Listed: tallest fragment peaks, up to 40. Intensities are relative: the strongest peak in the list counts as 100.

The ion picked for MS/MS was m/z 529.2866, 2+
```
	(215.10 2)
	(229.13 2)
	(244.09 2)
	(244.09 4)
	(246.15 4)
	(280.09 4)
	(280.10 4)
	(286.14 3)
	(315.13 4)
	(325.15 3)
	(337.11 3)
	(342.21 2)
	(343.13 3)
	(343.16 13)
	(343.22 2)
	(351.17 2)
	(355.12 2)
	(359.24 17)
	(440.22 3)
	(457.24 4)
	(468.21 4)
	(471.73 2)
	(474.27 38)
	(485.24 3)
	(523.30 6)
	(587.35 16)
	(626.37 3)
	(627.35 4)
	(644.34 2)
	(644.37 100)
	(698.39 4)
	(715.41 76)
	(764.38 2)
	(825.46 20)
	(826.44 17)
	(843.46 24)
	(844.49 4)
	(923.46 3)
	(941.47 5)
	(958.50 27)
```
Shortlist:
* VDQAGLDLAR 0.99
Chemical formula: C44H76N14O16; Mass error: +2.1 ppm; Explained intensity: 88%; Protein: Intermediate filament-like cell shape determinant creS (creS, A0A0H3CD98); Species: Caulobacter vibrioides
Marked peaks: y2 = 246.15, y3 = 359.24, y4 = 474.27, y5 = 587.35, y6 = 644.37, y7 = 715.41, y8 = 843.46, y9 = 958.50, b2 = 215.10, b3 = 343.16, y2-NH3 = 229.13, y3-NH3 = 342.21, y4-NH3 = 457.24, y6-H2O = 626.37, y6-NH3 = 627.35, y7-NH3 = 698.39, y8-H2O = 825.46, y8-NH3 = 826.44, y9-NH3 = 941.47, b3-H2O = 325.15, DQ internal = 244.09, GLD internal = 286.14, DQA internal = 315.13

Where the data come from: Organism: Caulobacter vibrioides NA1000. Enzymatic digestion was performed using trypsin. The measurements were made on timsTOF Pro.